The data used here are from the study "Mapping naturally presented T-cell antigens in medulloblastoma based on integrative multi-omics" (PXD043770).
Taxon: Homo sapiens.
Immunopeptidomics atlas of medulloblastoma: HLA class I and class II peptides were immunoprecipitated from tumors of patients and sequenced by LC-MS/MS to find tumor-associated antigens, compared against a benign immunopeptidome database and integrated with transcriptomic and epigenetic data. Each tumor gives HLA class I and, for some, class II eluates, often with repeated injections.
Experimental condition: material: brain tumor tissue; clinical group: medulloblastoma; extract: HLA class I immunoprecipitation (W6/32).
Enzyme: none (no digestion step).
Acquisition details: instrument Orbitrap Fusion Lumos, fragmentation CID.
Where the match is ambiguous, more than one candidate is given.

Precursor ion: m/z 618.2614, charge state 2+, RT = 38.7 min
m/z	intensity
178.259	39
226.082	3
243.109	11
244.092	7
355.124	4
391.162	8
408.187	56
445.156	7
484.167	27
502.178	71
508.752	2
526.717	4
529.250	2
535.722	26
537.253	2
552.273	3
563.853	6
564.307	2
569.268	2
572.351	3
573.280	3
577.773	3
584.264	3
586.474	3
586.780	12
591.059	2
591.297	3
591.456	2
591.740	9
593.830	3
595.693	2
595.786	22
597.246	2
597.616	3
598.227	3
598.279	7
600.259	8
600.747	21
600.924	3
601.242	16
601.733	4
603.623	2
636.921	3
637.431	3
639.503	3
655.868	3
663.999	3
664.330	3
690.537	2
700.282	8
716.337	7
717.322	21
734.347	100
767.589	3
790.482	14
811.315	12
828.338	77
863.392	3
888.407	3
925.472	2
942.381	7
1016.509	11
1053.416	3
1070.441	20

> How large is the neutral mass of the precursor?
1234.508 Da, found by subtracting 1.00728 from the m/z and multiplying the difference by 2.

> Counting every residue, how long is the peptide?
Residues: 10.

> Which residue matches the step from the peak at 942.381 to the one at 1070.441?
A gap of 128.060 fits glutamine (Q), residue mass 128.059.

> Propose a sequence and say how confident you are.
EENEPTQNQF, firm

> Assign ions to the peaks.
int. EN-H2O (226.082) | int. QN (243.109) | int. EN (244.092) | b3-H2O (355.124) | y3-NH3 (391.162) | y3 (408.187) | b4-H2O (484.167) | b4 (502.178) | int. PTQNQ (569.268) | b6 (700.282) | y6-H2O (716.337) | y6-NH3 (717.322) | y6 (734.347) | b7-NH3 (811.315) | b7 (828.338) | y7 (863.392) | b8 (942.381) | b9-NH3 (1053.416) | b9 (1070.441)

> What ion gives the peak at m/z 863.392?
m/z 863.392 is due to y7, that is, the last 7 residues (EPTQNQF), charge 1+.

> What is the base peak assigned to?
The annotation at m/z 734.347 is y6, which stands for the last 6 residues (PTQNQF), charge 1+.